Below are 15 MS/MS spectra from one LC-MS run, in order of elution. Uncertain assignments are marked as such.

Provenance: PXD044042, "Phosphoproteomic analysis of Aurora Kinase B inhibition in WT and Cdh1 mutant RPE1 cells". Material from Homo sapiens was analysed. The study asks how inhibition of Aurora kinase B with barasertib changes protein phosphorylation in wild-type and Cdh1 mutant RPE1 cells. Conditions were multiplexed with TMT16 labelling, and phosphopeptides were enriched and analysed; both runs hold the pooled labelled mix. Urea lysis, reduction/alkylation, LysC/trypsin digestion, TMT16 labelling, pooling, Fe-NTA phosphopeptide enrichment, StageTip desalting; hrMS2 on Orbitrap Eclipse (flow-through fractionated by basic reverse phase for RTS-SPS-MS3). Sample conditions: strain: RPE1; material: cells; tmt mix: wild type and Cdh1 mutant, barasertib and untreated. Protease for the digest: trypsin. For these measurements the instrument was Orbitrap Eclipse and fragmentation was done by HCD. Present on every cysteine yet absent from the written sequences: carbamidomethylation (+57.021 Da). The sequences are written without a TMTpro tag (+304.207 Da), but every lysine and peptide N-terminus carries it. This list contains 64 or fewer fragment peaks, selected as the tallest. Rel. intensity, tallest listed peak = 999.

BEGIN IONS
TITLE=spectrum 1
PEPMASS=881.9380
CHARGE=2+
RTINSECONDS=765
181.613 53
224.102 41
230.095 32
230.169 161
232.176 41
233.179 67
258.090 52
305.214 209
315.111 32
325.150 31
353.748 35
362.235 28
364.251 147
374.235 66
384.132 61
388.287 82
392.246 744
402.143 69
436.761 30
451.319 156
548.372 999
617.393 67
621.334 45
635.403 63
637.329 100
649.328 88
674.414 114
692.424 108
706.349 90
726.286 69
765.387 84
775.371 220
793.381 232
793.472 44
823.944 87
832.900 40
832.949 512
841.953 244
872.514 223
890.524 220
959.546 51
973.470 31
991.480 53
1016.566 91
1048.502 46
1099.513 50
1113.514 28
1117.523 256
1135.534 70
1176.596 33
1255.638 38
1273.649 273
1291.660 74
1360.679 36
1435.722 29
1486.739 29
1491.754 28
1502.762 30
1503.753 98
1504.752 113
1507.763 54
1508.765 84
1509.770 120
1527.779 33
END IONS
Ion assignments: 548.372 [y2] | 392.246 [b1] | 832.949 [precursor-H3PO4 2+] | 1273.649 [y10-H3PO4] | 1117.523 [b9-H3PO4] | 793.381 [b5] | 872.514 [y6-H3PO4] | 775.371 [b5-H2O] | 305.214 [cleaved tag] | 451.319 [y1] | 364.251 [a1] | 674.414 [y4-H3PO4] | 637.329 [y10-H3PO4 2+] | 1016.566 [y8-H3PO4] | 706.349 [b4] | 649.328 [b3] | 765.387 [a5] | 402.143 [int. PCGS] | 617.393 [y3-H3PO4] | 991.480 [b7] | 258.090 [int. PC] | 959.546 [y7-H3PO4] | 1048.502 [b8] | 621.334 [a3] | 1176.596 [y9-H3PO4] | 230.095 [int. PC-CO] | 315.111 [int. PCG] | 973.470 [b7-H2O] | 436.761 [y6-H3PO4 2+]
Best candidate: SPCGSPTGS(ph)PK, leaning, 75%; or SPCGS(ph)PTGSPK, doubtful, 20%
Positional isomers that this scan does not fully resolve.
Organism: Homo sapiens

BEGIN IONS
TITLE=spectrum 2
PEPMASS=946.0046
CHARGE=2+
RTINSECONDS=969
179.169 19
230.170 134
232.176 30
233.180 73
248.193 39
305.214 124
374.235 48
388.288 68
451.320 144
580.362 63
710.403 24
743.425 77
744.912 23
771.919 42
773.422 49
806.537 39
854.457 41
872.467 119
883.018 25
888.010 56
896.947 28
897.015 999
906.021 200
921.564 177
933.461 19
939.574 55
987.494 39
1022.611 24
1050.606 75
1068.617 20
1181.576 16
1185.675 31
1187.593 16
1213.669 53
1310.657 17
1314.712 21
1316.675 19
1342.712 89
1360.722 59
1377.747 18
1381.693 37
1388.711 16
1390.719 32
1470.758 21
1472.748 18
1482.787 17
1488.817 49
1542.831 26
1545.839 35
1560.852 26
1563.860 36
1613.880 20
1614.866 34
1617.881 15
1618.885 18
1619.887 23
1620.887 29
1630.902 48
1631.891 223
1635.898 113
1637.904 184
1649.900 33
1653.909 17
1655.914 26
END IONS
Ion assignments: 897.015 [precursor-H3PO4 2+] | 921.564 [b3-H3PO4] | 451.320 [y1] | 305.214 [cleaved tag] | 872.467 [y4] | 1342.712 [b6-H3PO4] | 743.425 [y3] | 1050.606 [b4-H3PO4] | 580.362 [y2] | 1213.669 [b5-H3PO4] | 854.457 [y4-H2O] | 987.494 [y5] | 806.537 [b2-H3PO4] | 710.403 [y6 2+]
Best candidate: S(ph)KDEYEK, confident, 99%
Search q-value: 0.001
Organism: Homo sapiens

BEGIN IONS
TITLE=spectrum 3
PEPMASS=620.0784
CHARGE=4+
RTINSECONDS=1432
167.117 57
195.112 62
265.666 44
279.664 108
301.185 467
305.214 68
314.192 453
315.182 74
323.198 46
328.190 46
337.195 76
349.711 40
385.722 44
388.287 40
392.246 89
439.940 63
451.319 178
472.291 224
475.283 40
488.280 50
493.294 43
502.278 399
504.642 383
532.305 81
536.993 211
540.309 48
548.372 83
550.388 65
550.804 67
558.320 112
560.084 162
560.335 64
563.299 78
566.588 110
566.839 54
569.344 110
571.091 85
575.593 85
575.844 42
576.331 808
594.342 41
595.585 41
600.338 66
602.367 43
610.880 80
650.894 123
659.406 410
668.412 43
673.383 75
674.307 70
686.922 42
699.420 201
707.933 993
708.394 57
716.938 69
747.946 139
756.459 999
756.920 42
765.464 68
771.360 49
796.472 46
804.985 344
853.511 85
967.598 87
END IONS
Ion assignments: 756.459 [y11-H3PO4 2+] | 707.933 [y10-H3PO4 2+] | 576.331 [b3-H3PO4] | 659.406 [y9-H3PO4 2+] | 804.985 [y12-H3PO4 2+] | 451.319 [y1] | 392.246 [b1] | 967.598 [y6-H3PO4] | 853.511 [y13-H3PO4 2+] | 548.372 [y2] | 610.880 [y8-H3PO4 2+] | 673.383 [b4-H3PO4] | 674.307 [b3] | 305.214 [cleaved tag] | 195.112 [int. PP] | 167.117 [int. PP-CO] | 708.394 [y9 2+] | 771.360 [b4] | 493.294 [b2] | 756.920 [y10 2+] | 595.585 [precursor-H3PO4 4+] | 475.283 [b2-H2O]
Best candidate: STT(ph)PPPPPPRPPS(ph)RPK, fairly confident, 95%
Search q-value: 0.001
Organism: Homo sapiens

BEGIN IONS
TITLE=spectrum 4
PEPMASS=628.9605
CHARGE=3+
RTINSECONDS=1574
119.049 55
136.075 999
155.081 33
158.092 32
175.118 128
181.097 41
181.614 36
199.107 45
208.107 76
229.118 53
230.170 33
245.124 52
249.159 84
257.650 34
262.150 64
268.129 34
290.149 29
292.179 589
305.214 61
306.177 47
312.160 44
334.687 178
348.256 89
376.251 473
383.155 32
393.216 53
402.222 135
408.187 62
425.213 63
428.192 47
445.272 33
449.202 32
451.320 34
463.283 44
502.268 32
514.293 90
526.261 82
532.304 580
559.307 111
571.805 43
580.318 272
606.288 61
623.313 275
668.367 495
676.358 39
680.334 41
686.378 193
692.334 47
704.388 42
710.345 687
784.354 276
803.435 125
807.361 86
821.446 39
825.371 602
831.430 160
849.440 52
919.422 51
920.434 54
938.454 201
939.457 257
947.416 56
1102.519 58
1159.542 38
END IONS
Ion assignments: 136.075 [immonium Y] | 710.345 [y6] | 825.371 [y7] | 532.304 [b3-H3PO4] | 376.251 [b1] | 784.354 [b5] | 623.313 [y5] | 938.454 [y8] | 686.378 [b5-H3PO4] | 175.118 [y1] | 348.256 [a1] | 807.361 [y7-H2O] | 526.261 [y4] | 262.150 [y2] | 425.213 [y3] | 408.187 [y3-NH3] | 606.288 [y5-NH3] | 305.214 [cleaved tag] | 947.416 [b6] | 229.118 [int. ID] | 245.124 [y2-NH3] | 849.440 [b6-H3PO4] | 919.422 [a6] | 692.334 [y6-H2O] | 199.107 [int. PT] | 312.160 [y5 2+] | 463.283 [b2] | 181.097 [int. PT-H2O] | 155.081 [int. PG] | 445.272 [b2-H2O] | 158.092 [y1-NH3] | 449.202 [int. GYID]
Best candidate: ASS(ph)PGYIDSPTYSR, confident, 99%
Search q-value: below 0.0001
Organism: Homo sapiens

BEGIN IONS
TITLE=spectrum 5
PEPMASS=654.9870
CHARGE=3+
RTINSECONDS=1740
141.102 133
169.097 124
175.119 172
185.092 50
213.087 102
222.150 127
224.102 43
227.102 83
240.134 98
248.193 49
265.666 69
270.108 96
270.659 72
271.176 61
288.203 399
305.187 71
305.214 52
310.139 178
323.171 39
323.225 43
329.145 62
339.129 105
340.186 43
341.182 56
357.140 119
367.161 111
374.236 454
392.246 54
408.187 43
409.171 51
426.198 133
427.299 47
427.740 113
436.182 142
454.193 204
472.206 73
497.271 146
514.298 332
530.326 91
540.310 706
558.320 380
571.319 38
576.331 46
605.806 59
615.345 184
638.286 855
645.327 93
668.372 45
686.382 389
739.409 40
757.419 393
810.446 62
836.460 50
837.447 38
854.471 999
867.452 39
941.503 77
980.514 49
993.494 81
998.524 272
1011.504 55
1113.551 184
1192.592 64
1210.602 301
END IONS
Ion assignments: 854.471 [y8] | 638.286 [b3-H2O] | 288.203 [y2] | 757.419 [y7] | 686.382 [y6] | 558.320 [b3-H3PO4] | 514.298 [y4] | 1210.602 [y12] | 998.524 [y10] | 454.193 [int. PPDGS] | 1113.551 [y11] | 615.345 [y5] | 310.139 [int. PPD] | 175.119 [y1] | 497.271 [y4-NH3] | 141.102 [int. PA-CO] | 169.097 [int. PA] | 357.140 [int. PDGS] | 427.740 [y8 2+] | 367.161 [int. PPDG] | 213.087 [int. PD] | 240.134 [int. PAA] | 270.108 [int. PDG] | 645.327 [y13-H2O 2+] | 227.102 [int. PE] | 941.503 [y9] | 1192.592 [y12-H2O] | 271.176 [y2-NH3] | 605.806 [y12 2+] | 341.182 [int. PAAT] | 1011.504 [b8-H3PO4] | 305.214 [cleaved tag] | 836.460 [y8-H2O] | 185.092 [int. PS] | 980.514 [y10-H2O] | 668.372 [y6-H2O] | 340.186 [int. PEI] | 739.409 [y7-H2O] | 867.452 [b6-H3PO4] | 837.447 [y8-NH3]
Best candidate: S(ph)PSPPDGSPAATPEIR, fairly confident, 90%; or SPS(ph)PPDGSPAATPEIR, doubtful, 10%
Positional isomers that this scan does not fully resolve.
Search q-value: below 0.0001
Organism: Homo sapiens

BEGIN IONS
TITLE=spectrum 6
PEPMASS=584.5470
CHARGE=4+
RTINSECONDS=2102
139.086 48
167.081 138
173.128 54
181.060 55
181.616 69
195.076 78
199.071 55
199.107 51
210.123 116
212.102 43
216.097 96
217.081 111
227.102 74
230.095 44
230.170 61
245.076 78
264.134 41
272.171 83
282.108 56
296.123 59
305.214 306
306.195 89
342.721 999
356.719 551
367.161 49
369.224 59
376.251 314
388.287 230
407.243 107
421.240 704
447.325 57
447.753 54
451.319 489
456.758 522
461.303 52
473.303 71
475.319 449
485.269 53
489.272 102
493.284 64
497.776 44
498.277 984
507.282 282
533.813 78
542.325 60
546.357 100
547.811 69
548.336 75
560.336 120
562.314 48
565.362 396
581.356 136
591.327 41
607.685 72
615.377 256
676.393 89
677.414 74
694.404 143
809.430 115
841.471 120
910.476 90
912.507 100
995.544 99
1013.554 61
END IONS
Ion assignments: 451.319 [y1] | 475.319 [b2] | 565.362 [y2] | 376.251 [b1] | 305.214 [cleaved tag] | 615.377 [b4-H3PO4] | 694.404 [y3] | 841.471 [b6-H3PO4] | 809.430 [y4] | 912.507 [b7-H3PO4] | 546.357 [b3] | 910.476 [y5] | 676.393 [y3-H2O] | 548.336 [y2-NH3] | 1013.554 [b8-H3PO4] | 447.325 [a2]
Best candidate: AVAS(ph)PEATVSQTDENK, confident, 99%
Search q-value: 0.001

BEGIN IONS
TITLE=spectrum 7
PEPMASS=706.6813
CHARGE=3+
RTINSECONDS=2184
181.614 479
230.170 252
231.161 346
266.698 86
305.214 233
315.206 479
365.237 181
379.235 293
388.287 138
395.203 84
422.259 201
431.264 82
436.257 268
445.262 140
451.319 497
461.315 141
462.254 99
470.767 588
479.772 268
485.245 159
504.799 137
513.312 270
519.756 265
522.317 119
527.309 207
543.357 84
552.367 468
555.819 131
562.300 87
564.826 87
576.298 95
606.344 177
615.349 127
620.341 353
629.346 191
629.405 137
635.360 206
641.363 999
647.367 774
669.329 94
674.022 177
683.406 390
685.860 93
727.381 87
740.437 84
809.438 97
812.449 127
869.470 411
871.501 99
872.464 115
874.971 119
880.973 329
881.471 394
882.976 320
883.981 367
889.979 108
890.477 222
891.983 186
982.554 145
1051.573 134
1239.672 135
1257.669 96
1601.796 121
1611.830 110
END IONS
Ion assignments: 451.319 [y1] | 315.206 [b3-H3PO4 2+] | 552.367 [y2] | 869.470 [y5] | 683.406 [y3] | 231.161 [b1 2+] | 379.235 [b4-H3PO4 2+] | 436.257 [b5-H3PO4 2+] | 519.756 [b6-H3PO4 2+] | 305.214 [cleaved tag] | 674.022 [precursor-H3PO4 3+] | 485.245 [b5 2+] | 982.554 [y6] | 461.315 [b1] | 629.405 [b3-H3PO4] | 1051.573 [y7-H3PO4] | 812.449 [y4] | 871.501 [b5-H3PO4] | 576.298 [b7-H3PO4 2+] | 669.329 [b9-H3PO4 2+] | 727.381 [b3] | 543.357 [b2-NH3]
Best candidate: RVS(ph)QNS(ph)LGEMTK, confident, 99%
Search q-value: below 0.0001
Organism: Homo sapiens

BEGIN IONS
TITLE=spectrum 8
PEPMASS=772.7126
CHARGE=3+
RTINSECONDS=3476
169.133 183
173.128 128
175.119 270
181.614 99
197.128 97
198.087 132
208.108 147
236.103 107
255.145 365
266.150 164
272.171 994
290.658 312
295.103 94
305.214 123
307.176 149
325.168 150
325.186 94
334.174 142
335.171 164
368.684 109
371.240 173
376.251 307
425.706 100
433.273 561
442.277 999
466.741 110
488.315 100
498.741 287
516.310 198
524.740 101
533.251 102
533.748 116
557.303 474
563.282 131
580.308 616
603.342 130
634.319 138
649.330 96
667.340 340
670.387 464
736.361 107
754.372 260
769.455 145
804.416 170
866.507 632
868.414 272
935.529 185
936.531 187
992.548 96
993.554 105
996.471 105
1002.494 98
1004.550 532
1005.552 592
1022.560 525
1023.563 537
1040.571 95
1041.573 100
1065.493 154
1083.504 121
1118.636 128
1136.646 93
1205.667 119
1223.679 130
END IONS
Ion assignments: 442.277 [y4] | 272.171 [y2] | 866.507 [y8] | 580.308 [b3] | 433.273 [b2] | 1023.563 [y10-H3PO4 13C] | 1022.560 [y10-H3PO4] | 557.303 [y5] | 670.387 [y6] | 255.145 [y2-NH3] | 667.340 [b4] | 376.251 [b1] | 868.414 [b6] | 175.119 [y1] | 754.372 [b5] | 516.310 [b3-CH4SO] | 936.531 [y9-H3PO4 13C] | 935.529 [y9-H3PO4] | 169.133 [int. PV-CO] | 371.240 [y3] | 804.416 [b6-CH4SO] | 1065.493 [b8-H2O] | 769.455 [y7] | 603.342 [b4-CH4SO] | 305.214 [cleaved tag] | 1083.504 [b8] | 736.361 [b5-H2O] | 996.471 [b7] | 197.128 [int. PV] | 649.330 [b4-H2O]
Best candidate: AGM(ox)SSNQSISS(ph)PVLDAVPR, fairly confident, 95%
Organism: Homo sapiens

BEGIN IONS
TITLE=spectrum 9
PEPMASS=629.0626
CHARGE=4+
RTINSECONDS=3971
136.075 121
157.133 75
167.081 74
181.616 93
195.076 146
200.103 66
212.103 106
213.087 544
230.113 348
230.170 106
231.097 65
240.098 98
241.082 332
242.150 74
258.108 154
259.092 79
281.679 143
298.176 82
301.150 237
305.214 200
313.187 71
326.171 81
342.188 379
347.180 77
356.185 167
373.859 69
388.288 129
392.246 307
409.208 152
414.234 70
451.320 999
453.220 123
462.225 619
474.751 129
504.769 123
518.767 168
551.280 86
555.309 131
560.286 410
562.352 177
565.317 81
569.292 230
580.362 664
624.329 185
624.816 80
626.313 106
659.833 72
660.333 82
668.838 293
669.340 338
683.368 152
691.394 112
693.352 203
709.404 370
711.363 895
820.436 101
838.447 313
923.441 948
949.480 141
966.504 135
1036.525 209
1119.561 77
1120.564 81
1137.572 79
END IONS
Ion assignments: 451.320 [y1] | 923.441 [b6-H3PO4] | 711.363 [b4-H3PO4] | 580.362 [y2] | 213.087 [int. PD] | 709.404 [y3] | 230.113 [int. TQ] | 241.082 [int. EE-H2O] | 838.447 [y4] | 392.246 [b1] | 301.150 [int. TQA] | 1036.525 [b7-H3PO4] | 305.214 [cleaved tag] | 624.329 [b3-H2O] | 562.352 [y2-H2O] | 258.108 [int. QE] | 281.679 [y2-H2O 2+] | 949.480 [y5-NH3] | 966.504 [y5] | 555.309 [b2] | 474.751 [y5-H2O 2+] | 136.075 [immonium Y] | 691.394 [y3-H2O] | 212.103 [int. TQ-H2O] | 626.313 [int. PDITQA] | 820.436 [y4-H2O] | 240.098 [int. QE-H2O] | 326.171 [int. PDI] | 259.092 [int. EE] | 1137.572 [b8-H3PO4] | 242.150 [int. IQ] | 313.187 [int. QAI] | 414.234 [int. ITQA] | 200.103 [int. QA] | 231.097 [int. EE-CO]
Best candidate: SYSS(ph)PDITQAIQEEEK, tentative, 50%; or SYS(ph)SPDITQAIQEEEK, tentative, 50%
Positional isomers that this scan does not fully resolve.
Organism: Homo sapiens

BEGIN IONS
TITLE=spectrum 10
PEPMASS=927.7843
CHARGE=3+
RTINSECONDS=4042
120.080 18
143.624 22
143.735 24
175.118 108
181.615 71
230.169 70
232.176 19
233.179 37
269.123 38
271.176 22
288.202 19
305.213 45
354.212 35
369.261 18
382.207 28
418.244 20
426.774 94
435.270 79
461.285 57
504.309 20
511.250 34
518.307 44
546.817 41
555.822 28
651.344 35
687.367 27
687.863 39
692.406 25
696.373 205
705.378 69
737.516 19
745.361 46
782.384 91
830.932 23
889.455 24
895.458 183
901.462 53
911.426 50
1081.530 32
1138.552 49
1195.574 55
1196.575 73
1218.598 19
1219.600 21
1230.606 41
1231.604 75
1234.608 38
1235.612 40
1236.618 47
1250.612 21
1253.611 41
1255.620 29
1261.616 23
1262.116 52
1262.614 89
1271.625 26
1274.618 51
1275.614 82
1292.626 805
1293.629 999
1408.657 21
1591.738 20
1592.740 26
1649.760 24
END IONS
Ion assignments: 1293.629 [y12 13C] | 1292.626 [y12] | 696.373 [b8-H3PO4 2+] | 175.118 [y1] | 426.774 [b2 2+] | 782.384 [y6] | 435.270 [y3] | 1196.575 [y11 13C] | 461.285 [b3-H3PO4 2+] | 1195.574 [y11] | 1274.618 [y12-H2O] | 911.426 [y7] | 1138.552 [y10] | 745.361 [b8 2+] | 305.213 [cleaved tag] | 518.307 [b4-H3PO4 2+] | 546.817 [b5-H3PO4 2+] | 269.123 [int. NGP] | 651.344 [y5] | 511.250 [int. PGGGIE] | 1081.530 [y9] | 382.207 [int. PGGGI] | 1592.740 [y15 13C] | 271.176 [y2-NH3] | 1591.738 [y15] | 418.244 [y3-NH3] | 288.202 [y2] | 737.516 [b1] | 120.080 [immonium F] | 369.261 [b1 2+]
Best candidate: KDS(ph)NGPSDPGGGIEMSEFIR, confident, 99%
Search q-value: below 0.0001
Organism: Homo sapiens

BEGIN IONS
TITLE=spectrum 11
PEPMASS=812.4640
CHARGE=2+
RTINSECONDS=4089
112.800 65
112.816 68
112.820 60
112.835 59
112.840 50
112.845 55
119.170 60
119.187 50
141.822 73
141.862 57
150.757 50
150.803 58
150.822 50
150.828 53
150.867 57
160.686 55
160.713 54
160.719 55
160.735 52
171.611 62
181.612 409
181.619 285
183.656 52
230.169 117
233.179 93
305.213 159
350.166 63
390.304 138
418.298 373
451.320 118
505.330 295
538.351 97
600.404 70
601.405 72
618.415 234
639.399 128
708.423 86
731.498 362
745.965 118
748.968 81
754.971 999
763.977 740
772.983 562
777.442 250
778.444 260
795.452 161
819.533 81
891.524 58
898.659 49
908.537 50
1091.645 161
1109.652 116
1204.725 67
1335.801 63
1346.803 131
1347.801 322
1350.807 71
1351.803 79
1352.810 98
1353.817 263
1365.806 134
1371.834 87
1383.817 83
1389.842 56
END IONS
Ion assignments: 418.298 [b1] | 731.498 [b4] | 505.330 [b2] | 618.415 [b3] | 795.452 [y5-H3PO4] | 305.213 [cleaved tag] | 390.304 [a1] | 639.399 [y3] | 451.320 [y1] | 538.351 [y2] | 708.423 [y4-H3PO4] | 600.404 [b3-H2O] | 908.537 [y6-H3PO4]
Best candidate: LSLLSS(ph)TSK, fairly confident, 90%; or LSLLS(ph)STSK, doubtful, 10%
Positional isomers that this scan does not fully resolve.

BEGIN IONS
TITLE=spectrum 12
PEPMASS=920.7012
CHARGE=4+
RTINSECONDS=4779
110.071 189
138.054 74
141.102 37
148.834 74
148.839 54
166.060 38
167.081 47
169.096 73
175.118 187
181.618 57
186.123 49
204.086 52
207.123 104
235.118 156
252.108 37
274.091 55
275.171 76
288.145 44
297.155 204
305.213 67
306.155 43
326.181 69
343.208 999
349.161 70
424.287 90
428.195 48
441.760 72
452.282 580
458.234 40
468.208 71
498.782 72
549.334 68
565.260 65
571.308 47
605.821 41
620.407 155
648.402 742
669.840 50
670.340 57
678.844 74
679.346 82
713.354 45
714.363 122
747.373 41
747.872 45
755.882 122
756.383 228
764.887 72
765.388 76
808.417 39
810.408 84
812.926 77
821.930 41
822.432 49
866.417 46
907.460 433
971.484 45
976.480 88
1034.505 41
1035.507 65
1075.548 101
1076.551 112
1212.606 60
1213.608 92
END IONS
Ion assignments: 343.208 [y3] | 648.402 [b3] | 452.282 [b1] | 907.460 [y9] | 297.155 [int. PAQ] | 110.071 [immonium H] | 175.118 [y1] | 235.118 [int. PH] | 620.407 [a3] | 714.363 [b11 2+] | 755.882 [b12-H2O 2+] | 1076.551 [y11-H3PO4 13C] | 207.123 [int. PH-CO] | 1075.548 [y11-H3PO4] | 424.287 [a1] | 976.480 [y10-H3PO4] | 810.408 [y8] | 679.346 [b10 2+ 13C] | 765.388 [b12 2+ 13C] | 678.844 [b10 2+] | 169.096 [int. PA] | 498.782 [b6 2+] | 764.887 [b12 2+] | 441.760 [b5 2+] | 468.208 [int. PPSAD] | 349.161 [int. PHN] | 326.181 [y3-NH3] | 549.334 [b2] | 305.213 [cleaved tag] | 565.260 [int. PPPSAD] | 1212.606 [y12-H3PO4] | 670.340 [b10-H2O 2+ 13C] | 669.840 [b10-H2O 2+] | 428.195 [int. PAQM] | 713.354 [y7] | 458.234 [y4] | 252.108 [int. HN] | 141.102 [int. PA-CO]
Best candidate: FPVPHNGSSEATLPAQMSTLHVS(ph)PPPSADPAR, confident, 99%
Organism: Homo sapiens

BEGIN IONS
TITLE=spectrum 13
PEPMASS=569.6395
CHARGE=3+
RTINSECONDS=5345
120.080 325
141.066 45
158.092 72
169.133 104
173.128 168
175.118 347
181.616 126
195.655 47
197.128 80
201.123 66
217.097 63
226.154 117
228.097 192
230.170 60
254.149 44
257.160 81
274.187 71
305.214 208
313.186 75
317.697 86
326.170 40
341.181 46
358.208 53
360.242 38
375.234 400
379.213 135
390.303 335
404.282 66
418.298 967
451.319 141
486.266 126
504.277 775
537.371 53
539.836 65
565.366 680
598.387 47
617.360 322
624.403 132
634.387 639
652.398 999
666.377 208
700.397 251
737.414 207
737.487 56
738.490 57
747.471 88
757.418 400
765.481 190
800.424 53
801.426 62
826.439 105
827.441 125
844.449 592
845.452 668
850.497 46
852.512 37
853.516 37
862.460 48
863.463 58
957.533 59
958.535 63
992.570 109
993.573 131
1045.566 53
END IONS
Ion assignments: 652.398 [b3] | 418.298 [b1] | 504.277 [y4] | 565.366 [b2] | 634.387 [b3-H2O] | 844.449 [y8-H3PO4] | 757.418 [y7-H3PO4] | 375.234 [y3] | 175.118 [y1] | 390.303 [a1] | 120.080 [immonium F] | 617.360 [y5] | 700.397 [y6-H3PO4] | 305.214 [cleaved tag] | 765.481 [b4] | 173.128 [int. SL-CO] | 379.213 [y7-H3PO4 2+] | 624.403 [a3] | 993.573 [b7-H3PO4 13C] | 486.266 [y4-H2O] | 992.570 [b7-H3PO4] | 747.471 [b4-H2O] | 257.160 [y2-NH3] | 158.092 [y1-NH3] | 274.187 [y2] | 201.123 [int. SL] | 958.535 [y9-H3PO4 13C] | 957.533 [y9-H3PO4] | 737.487 [a4] | 358.208 [y3-NH3] | 537.371 [a2] | 852.512 [b5] | 853.516 [b5 13C]
Best candidate: IFSLSGT(ph)LETVR, confident, 99%
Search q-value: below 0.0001
Organism: Homo sapiens

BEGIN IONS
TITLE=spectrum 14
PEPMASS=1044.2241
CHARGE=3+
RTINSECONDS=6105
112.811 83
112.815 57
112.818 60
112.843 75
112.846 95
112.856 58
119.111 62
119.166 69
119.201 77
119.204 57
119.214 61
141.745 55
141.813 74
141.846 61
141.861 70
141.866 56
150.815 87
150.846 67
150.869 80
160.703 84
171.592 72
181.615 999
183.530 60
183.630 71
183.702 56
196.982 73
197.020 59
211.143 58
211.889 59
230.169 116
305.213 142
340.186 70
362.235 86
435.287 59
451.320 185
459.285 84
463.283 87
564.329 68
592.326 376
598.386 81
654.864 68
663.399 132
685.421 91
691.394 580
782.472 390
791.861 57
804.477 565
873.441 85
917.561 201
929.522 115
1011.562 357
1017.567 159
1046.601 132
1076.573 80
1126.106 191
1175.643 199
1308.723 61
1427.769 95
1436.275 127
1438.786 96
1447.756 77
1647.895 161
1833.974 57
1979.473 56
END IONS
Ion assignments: 691.394 [b4] | 804.477 [b5] | 782.472 [y4] | 592.326 [b3] | 1011.562 [precursor-H3PO4 3+] | 917.561 [b6] | 1175.643 [b8] | 1126.106 [b18-H3PO4 2+] | 451.320 [y1] | 1647.895 [y12-H3PO4] | 305.213 [cleaved tag] | 663.399 [a4] | 1046.601 [b7] | 929.522 [y14-H3PO4 2+] | 685.421 [y3] | 463.283 [b2] | 362.235 [b1] | 873.441 [y12 2+] | 598.386 [y2] | 340.186 [int. EPL] | 654.864 [y9-H3PO4 2+] | 564.329 [a3] | 1308.723 [y9-H3PO4] | 435.287 [a2] | 211.143 [int. PL]
Best candidate: GTEVLLEEPLPLETARES(ph)PSFK, fairly confident, 95%
Organism: Homo sapiens

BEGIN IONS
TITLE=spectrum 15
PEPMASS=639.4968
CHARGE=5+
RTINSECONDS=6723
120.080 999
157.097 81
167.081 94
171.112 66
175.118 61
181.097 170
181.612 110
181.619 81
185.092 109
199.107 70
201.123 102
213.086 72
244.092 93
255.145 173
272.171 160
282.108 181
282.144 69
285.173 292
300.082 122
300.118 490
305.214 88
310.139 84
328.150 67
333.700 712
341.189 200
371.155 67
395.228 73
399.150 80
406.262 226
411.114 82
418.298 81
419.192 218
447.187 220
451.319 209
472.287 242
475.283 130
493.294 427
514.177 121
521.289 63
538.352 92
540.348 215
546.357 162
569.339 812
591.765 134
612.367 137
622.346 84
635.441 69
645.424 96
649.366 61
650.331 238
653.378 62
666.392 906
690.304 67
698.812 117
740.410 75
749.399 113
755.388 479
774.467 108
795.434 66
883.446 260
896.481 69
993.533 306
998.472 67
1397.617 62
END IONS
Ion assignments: 120.080 [immonium F] | 666.392 [y6] | 569.339 [y5] | 333.700 [y6 2+] | 300.118 [int. PSD] | 755.388 [b4] | 493.294 [b2] | 993.533 [y9] | 285.173 [y5 2+] | 883.446 [b5] | 472.287 [y4] | 406.262 [b1] | 447.187 [int. FPSD] | 282.108 [int. PSD-H2O] | 255.145 [y2-NH3] | 181.097 [int. PT-H2O] | 272.171 [y2] | 612.367 [a3] | 475.283 [b2-H2O] | 185.092 [int. PS] | 201.123 [int. SL] | 167.081 [int. PS-H2O] | 244.092 [int. DQ] | 305.214 [cleaved tag] | 622.346 [b3-H2O] | 310.139 [int. PTE-H2O] | 157.097 [int. PS-CO] | 395.228 [int. PPSL] | 199.107 [int. PT] | 896.481 [y8] | 282.144 [int. PPS] | 328.150 [int. PTE] | 998.472 [b6] | 795.434 [y7] | 171.112 [int. PT-CO] | 175.118 [y1] | 649.366 [y6-NH3]
Best candidate: TSFDQDS(ph)DVDIFPSDFPTEPPSLPR, confident, 98%
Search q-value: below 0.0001
Organism: Homo sapiens